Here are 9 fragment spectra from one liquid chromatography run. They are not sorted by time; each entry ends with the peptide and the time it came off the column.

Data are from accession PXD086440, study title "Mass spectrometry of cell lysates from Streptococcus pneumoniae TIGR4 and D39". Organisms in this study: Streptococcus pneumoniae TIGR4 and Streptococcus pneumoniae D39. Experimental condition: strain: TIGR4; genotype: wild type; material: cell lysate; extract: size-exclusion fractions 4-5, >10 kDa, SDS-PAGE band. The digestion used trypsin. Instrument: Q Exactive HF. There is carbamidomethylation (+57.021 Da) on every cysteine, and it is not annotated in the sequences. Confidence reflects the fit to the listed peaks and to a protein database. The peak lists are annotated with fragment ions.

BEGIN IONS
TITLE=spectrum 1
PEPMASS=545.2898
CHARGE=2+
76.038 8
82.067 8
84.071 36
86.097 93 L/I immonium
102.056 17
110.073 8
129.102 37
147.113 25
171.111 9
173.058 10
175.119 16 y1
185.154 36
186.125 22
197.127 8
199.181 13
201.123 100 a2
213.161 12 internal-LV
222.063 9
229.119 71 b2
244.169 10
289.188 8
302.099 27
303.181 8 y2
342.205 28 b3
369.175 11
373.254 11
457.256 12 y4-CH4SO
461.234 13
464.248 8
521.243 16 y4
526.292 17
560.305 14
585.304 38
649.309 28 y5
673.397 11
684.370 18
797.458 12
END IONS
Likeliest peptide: DILVQAM(ox)QR [99%]
Recorded at 20.7 min

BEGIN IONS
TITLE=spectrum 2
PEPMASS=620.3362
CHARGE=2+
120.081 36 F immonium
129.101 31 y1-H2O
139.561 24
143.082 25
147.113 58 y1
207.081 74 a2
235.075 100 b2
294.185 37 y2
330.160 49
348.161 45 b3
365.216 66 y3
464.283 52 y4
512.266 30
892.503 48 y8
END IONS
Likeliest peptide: M(ox)SLSELVVAFK [99%]
Recorded at 78.8 min

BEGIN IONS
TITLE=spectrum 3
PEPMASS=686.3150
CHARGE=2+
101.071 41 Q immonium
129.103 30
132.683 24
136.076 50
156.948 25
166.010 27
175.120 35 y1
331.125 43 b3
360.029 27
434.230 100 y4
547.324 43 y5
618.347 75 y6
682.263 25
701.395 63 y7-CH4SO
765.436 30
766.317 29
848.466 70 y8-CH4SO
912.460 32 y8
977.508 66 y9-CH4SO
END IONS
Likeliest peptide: DSQEFM(ox)AITSAR [99%]
Recorded at 46.1 min

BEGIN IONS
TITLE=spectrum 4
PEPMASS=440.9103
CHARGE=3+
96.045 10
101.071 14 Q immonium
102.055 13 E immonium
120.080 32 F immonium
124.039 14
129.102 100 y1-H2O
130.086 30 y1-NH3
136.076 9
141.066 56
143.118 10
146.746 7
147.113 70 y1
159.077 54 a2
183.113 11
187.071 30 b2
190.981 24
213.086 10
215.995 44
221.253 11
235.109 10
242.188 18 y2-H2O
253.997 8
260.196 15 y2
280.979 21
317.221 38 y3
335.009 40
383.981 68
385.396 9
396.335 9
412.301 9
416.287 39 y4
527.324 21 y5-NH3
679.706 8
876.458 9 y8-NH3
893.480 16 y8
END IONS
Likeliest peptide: GEIKDFSQVGIK [99%]
Recorded at 54.4 min

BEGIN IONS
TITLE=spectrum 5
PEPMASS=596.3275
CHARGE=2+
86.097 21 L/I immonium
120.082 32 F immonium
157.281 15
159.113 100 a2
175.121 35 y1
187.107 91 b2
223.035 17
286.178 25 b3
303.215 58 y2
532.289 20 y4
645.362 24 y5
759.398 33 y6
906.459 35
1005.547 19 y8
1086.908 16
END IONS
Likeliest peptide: SVVFNINDKR [99%]
Recorded at 24.8 min

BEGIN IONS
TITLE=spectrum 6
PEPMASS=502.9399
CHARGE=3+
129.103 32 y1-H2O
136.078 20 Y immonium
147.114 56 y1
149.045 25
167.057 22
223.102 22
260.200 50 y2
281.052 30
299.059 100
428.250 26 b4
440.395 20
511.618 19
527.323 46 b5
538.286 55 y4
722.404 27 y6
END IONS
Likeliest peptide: KEIGVEEAIDYLK [99%]
Recorded at 72.7 min

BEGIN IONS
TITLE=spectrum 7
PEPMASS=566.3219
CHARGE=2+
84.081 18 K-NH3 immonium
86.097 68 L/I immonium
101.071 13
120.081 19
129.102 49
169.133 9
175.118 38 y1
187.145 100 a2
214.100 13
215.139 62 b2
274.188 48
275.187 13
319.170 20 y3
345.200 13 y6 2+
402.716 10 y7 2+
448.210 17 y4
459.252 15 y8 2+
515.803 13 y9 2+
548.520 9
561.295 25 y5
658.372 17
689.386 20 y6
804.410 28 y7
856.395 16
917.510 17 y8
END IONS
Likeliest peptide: TLLDKLEGSR [99%]
Recorded at 59.9 min

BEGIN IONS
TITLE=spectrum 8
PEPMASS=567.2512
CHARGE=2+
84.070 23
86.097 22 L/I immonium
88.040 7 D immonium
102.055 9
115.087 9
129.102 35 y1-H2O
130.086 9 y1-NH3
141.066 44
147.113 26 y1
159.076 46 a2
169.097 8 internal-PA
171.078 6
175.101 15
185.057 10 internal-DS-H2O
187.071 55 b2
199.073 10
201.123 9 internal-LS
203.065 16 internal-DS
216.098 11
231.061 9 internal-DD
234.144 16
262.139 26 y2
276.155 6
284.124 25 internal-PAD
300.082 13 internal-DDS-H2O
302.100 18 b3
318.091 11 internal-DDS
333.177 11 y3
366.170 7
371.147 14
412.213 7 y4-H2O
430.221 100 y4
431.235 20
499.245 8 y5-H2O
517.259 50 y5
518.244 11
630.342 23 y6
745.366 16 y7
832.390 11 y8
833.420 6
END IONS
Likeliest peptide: ADDSDLSPADK [99%]
Recorded at 14.4 min

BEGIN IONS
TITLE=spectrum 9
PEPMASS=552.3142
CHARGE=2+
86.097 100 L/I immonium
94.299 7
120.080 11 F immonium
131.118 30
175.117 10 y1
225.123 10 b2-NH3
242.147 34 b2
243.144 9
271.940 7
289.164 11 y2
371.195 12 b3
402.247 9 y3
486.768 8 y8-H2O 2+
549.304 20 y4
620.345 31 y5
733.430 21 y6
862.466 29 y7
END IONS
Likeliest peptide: IQELAFLNR [99%]
Recorded at 68.2 min